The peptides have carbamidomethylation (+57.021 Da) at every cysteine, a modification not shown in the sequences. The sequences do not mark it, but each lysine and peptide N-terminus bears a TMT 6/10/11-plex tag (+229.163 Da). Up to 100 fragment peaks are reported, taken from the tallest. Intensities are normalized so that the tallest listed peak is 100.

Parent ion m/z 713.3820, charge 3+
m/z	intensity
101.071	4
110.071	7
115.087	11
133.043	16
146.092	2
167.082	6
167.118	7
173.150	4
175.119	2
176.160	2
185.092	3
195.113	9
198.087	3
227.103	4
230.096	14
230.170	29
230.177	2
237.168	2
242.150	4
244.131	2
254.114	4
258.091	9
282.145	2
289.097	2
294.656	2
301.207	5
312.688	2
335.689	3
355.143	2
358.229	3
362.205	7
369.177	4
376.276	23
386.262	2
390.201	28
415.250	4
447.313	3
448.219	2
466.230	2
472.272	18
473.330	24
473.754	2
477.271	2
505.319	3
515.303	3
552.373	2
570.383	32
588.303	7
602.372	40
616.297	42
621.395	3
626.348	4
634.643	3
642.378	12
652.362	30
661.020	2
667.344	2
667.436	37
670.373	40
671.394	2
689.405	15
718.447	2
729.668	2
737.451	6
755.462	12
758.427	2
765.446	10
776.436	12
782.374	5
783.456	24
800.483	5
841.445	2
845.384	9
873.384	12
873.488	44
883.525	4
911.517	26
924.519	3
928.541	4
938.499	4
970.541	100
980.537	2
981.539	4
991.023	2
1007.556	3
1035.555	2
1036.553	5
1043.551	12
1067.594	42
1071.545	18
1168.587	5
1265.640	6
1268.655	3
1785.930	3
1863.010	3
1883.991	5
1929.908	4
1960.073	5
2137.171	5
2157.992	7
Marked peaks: 101.071 is imm(Q), 133.043 is imm(C(cam)), 167.082 is internal PS-H2O, 167.118 is internal PP-CO, 185.092 is internal PS, 195.113 is internal PP, 227.103 is internal PE, 230.096 is internal CP-CO, 230.170 is tag ion, 242.150 is internal LQ, 258.091 is internal CP, 282.145 is internal PPS, 289.097 is internal QC, 301.207 is b1, 355.143 is internal CPP, 358.229 is b2, 369.177 is internal PPSS, 376.276 is y1, 415.250 is b3, 466.230 is internal PPPSS, 472.272 is b4, 505.319 is y2, 602.372 is y3, 642.378 is a6, 652.362 is b6-H2O, 670.373 is b6, 671.394 is y4-H2O, 689.405 is y4, 755.462 is a7, 758.427 is y5-H2O, 765.446 is b7-H2O, 776.436 is y5, 783.456 is b7, 873.488 is y6, 883.525 is a8, 911.517 is b8, 970.541 is y7, 1043.551 is a9, 1067.594 is y8, 1071.545 is b9, 1265.640 is b11
Sequence: AGGGPTLQCPPPSSPEK
Match probability: 0.99
Molecular formula: C87[13C]8H154N22[15N]2O29S; Precursor error: -0.1 ppm; Matched intensity: 63%; Bonds covered: 15 of 16; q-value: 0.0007; Precursor neutral mass: 2137.124 Da; Residues whose order the peaks leave open: P5-T6

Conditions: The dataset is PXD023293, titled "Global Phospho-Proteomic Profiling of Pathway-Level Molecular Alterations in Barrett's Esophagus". Sample organism: Homo sapiens. The sample: material: esophageal biopsy; multiplexed: Barrett's esophagus, paired adjacent normal and non-Barrett's control biopsies. Proteolytic enzyme: trypsin. Data were collected on Q Exactive HF-X. Fragment peaks have been charge-reduced to 1+ wherever their charge could be determined.